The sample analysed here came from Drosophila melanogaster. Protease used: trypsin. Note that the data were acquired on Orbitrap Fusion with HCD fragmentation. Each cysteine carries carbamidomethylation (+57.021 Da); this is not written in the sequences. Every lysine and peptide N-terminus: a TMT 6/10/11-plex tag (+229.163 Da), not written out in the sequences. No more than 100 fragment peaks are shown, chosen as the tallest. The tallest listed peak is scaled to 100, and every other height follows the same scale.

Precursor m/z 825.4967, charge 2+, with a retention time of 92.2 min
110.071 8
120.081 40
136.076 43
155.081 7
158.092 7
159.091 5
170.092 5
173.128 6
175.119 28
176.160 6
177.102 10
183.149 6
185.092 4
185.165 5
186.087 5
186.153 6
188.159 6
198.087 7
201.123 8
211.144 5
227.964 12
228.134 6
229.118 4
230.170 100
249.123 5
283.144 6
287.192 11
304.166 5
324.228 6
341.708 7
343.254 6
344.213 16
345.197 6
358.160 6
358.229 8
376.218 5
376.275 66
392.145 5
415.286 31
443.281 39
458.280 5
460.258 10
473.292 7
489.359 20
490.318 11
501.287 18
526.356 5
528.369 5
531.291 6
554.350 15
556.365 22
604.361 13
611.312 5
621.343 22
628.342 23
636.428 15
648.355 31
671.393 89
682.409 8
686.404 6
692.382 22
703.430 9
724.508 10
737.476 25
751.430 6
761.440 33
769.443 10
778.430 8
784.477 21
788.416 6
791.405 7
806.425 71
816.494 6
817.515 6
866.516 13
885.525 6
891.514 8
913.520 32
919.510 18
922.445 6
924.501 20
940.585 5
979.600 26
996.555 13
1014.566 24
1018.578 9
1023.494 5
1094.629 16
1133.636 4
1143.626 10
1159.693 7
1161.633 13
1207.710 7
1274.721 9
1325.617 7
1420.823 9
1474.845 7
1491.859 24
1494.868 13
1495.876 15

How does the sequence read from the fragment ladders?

The precursor's neutral mass is 1648.979 Da, given m/z 825.4967 and charge 2+.

y ions in order from the C-terminus, measured from water plus a proton (19.018):
y1 376.275: +357.257 = K(+229.16)
y2 489.359: +113.084 = L/I
y3 636.428: +147.069 = F
y4 737.476: +101.048 = T
y5 866.516: +129.040 = E
y6 979.600: +113.084 = L/I
y7 1094.629: +115.029 = D
y8 1207.710: +113.081 = L/I
The gap from the last y ion to the whole peptide (MH+) is 442.28, which corresponds to a gap that fits G + R, or N + V, after taking off the terminal +229.16 (order open)

b ladder from the N-terminus, baseline proton = 1.007:
b1 287.192: +286.185 = G with the terminal +229.16
b2 344.213: +57.021 = G
b3 443.281: +99.068 = V
b4 556.365: +113.084 = L/I
b5 671.393: +115.028 = D
b6 784.477: +113.084 = L/I
b7 913.520: +129.043 = E
b8 1014.566: +101.046 = T
b9 1161.633: +147.067 = F
b10 1274.721: +113.088 = L/I
Gap from the last b ion to MH+ - H2O: 357.25 = K(+229.16)

Match = GGVIDLETFLK, mass (calc.) = 1648.981 Da. Telling L from I takes more than these masses.

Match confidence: confident
Annotated peaks:
120.081: immonium F
230.170: tag ion
287.192: b1+
344.213: b2+
358.160: int DLE
376.275: y1+
415.286: a3+
443.281: b3+
489.359: y2+
528.369: a4+
556.365: b4+
604.361: y8++
636.428: y3+
671.393: b5+
682.409: y10++
737.476: y4+
784.477: b6+
816.494: precursor-H2O++
866.516: y5+
885.525: a7+
913.520: b7+
979.600: y6+
996.555: b8-H2O+
1014.566: b8+
1094.629: y7+
1133.636: a9+
1143.626: b9-H2O+
1161.633: b9+
1207.710: y8+
1274.721: b10+